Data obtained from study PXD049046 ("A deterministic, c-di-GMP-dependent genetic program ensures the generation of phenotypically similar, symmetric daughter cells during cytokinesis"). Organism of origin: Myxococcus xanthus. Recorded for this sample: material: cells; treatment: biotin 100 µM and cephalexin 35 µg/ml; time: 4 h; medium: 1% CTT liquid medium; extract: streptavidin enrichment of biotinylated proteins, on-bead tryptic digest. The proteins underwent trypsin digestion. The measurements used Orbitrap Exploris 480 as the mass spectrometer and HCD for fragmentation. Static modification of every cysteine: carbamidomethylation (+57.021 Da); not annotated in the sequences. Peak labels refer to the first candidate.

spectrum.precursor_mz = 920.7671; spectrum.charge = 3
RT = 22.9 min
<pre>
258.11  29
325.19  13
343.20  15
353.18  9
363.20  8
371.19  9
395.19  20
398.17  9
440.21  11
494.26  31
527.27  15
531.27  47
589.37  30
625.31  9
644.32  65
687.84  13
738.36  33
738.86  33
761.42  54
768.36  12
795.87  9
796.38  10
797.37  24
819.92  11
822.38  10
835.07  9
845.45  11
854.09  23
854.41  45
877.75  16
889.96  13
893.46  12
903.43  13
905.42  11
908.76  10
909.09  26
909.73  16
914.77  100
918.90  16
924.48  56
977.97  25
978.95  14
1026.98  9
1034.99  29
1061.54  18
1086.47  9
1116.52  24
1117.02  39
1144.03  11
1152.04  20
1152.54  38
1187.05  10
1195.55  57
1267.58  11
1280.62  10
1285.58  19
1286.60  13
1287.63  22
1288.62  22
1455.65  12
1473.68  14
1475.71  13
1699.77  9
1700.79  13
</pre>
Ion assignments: [(363.20, "y3"), (589.37, "y5"), (761.42, "y7"), (924.48, "y8"), (1061.54, "y9"), (531.27, "y9(2+)"), (1287.63, "y11"), (644.32, "y11(2+)"), (687.84, "y12(2+)"), (1475.71, "y13"), (738.36, "y13(2+)"), (795.87, "y14(2+)"), (977.97, "y17(2+)"), (1034.99, "y18(2+)"), (1116.52, "y19(2+)"), (1152.04, "y20(2+)"), (1195.55, "y21(2+)"), (1280.62, "y23(2+)"), (877.75, "y24(3+)"), (258.11, "b3"), (371.19, "b4"), (1285.58, "b12"), (1473.68, "b14"), (1699.77, "b16"), (918.90, "b17(2+)"), (1086.47, "b20(2+)"), (1187.05, "y21-NH3(2+)"), (353.18, "b4-H2O"), (440.21, "b5-H2O"), (1152.54, "b11-H2O"), (1267.58, "b12-H2O"), (1455.65, "b14-H2O"), (343.20, "a4"), (914.77, "p-H2O(3+)"), (738.86, "y13(2+) iso1"), (796.38, "y14(2+) iso1"), (1117.02, "y19(2+) iso1"), (1288.62, "y11 iso1"), (1700.79, "b16 iso1")]
Peptide call: EAGLSAYNHNLDTSPEHYGDIISTR (0.99)
Monoisotopic mass: 2759.2787 Da
Error: +0.3 ppm
Intensity explained: 72%
Cleavages seen: 17 of 24
Protein match: Biotin synthase (bioB, Q1DCV9)
Organism: Myxococcus xanthus
Residues the ladder does not order: H9-L11, P15-E16, G19-D20, S23-R25